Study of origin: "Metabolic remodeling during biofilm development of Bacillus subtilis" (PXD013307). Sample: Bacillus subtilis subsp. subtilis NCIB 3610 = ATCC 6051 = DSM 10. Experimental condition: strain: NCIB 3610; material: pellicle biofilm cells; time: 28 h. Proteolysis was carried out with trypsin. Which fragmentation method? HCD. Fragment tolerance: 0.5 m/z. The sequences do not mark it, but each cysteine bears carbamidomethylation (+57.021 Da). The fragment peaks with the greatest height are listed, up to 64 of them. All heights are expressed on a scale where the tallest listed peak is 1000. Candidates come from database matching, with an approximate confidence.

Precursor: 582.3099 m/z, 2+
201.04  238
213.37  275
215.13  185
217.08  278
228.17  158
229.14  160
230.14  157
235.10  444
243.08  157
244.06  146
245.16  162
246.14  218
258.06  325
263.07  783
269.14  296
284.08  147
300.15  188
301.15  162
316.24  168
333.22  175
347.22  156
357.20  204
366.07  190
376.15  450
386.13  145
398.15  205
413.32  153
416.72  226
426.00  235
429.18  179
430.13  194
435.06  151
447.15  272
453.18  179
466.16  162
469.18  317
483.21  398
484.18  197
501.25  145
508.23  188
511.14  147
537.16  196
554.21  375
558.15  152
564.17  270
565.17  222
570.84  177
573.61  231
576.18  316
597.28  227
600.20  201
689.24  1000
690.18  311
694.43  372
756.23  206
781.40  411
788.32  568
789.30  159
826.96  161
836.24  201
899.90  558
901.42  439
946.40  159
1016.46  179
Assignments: 333.22 y_2+ | 447.15 y_3+ | 576.18 y_4+ | 689.24 y_5+ | 788.32 y_6+ | 901.42 y_7+ | 1016.46 y_8+ | 263.07 b_2+ | 376.15 b_3+ | 429.18 y_3-H2O+ | 430.13 y_3-NH3+ | 558.15 y_4-H2O+ | 235.10 a_2+ | 690.18 y_5+ isotope | 789.30 y_6+ isotope
Likeliest peptide: FDLVLENWK
Chance of being right: 0.99
Close rivals: -
Modifications: none
Mass error: +2.6 ppm
Matched intensity: 34%
Protein: PemK domain protein (zpaH, S5E0Y1)
Residues: 50-58
Species: Bacillus subtilis
Order not fixed by the main ion series: W8-K9